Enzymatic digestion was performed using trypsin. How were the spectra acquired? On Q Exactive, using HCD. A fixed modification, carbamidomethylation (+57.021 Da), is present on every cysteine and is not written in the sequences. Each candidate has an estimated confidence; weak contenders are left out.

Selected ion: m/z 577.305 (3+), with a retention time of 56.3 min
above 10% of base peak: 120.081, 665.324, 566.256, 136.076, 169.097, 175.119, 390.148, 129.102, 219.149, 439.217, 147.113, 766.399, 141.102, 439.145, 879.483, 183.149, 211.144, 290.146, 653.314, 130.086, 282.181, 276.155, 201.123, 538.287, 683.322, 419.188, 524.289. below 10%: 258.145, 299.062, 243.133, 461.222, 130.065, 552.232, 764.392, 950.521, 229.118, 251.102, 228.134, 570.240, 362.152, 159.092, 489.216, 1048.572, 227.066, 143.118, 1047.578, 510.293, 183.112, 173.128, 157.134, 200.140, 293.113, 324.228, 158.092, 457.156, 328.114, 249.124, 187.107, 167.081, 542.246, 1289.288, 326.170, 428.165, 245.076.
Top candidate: EDDPLLPAILDVYEK
P(correct): 0.99
Lower-ranked matches: none
Modifications: none
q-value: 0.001
Stretches of unproven order: E1-D2, D3-P4
Ion assignments: y1-H2O = 129.102; y1-NH3 = 130.086; immonium Y = 136.076; y1 = 147.113; b2-H2O = 227.066; b2 = 245.076; y2-H2O = 258.145; y2 = 276.155; int(LPA) = 282.181; int(PLL) = 324.228; int(DPL) = 326.170; int(DDP) = 328.114; b4-H2O = 439.145; y3 = 439.217; b4 = 457.156; int(PAILD) = 510.293; y9^2 = 524.289; y4 = 538.287; a5 = 542.246; b5-H2O = 552.232; b5 = 570.240; y5 = 653.314; b6 = 683.322; y6 = 766.399; y7 = 879.483; y8 = 950.521; y9 = 1047.578; y9 iso1 = 1048.572